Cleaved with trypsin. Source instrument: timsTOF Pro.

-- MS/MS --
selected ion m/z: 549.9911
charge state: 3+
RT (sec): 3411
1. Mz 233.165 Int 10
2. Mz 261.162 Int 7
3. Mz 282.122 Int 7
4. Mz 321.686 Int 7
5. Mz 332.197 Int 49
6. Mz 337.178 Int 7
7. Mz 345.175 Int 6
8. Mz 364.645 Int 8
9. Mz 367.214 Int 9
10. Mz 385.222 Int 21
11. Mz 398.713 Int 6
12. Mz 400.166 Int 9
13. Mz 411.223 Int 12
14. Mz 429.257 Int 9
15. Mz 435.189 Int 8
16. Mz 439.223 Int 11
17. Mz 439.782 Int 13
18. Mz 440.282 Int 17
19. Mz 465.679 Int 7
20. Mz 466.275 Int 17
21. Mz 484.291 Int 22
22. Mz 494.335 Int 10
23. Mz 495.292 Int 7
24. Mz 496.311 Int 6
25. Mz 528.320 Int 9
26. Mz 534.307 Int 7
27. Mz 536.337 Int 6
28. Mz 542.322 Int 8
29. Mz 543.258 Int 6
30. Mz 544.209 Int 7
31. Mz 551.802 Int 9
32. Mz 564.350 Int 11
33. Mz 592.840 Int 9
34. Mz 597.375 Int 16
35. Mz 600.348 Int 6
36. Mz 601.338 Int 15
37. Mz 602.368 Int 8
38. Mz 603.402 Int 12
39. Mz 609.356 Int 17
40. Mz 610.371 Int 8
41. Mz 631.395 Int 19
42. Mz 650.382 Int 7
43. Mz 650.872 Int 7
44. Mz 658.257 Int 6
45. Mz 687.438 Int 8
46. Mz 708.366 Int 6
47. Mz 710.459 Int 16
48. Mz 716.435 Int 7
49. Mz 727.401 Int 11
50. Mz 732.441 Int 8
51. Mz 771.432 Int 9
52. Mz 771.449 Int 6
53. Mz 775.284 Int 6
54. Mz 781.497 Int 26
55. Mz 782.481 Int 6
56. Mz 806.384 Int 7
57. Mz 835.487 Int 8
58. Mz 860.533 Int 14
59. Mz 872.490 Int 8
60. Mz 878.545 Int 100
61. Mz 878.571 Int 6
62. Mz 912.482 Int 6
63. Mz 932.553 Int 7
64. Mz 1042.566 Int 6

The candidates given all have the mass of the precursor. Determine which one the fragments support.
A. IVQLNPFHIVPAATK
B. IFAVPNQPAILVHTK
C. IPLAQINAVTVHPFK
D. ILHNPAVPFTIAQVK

B
b and y ion matches: 0 for A, 11 for B, 0 for C and 0 for D.

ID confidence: 99%
Explained peaks: y8 = 878.545; b3 = 332.197; y7 = 781.497; y4 = 484.291; y3 = 385.222; PAILVH internal = 631.395; y4-H2O = 466.275; y11²⁺ = 609.356; y5 = 597.375; y6 = 710.459; y8-H2O = 860.533; y8²⁺ = 439.782; PAILV internal = 494.335; a2 = 233.165; y3-H2O = 367.214; b5 = 528.320; y9-NH3²⁺ = 495.292; b2 = 261.162; y12-NH3²⁺ = 650.382; y11-H2O²⁺ = 600.348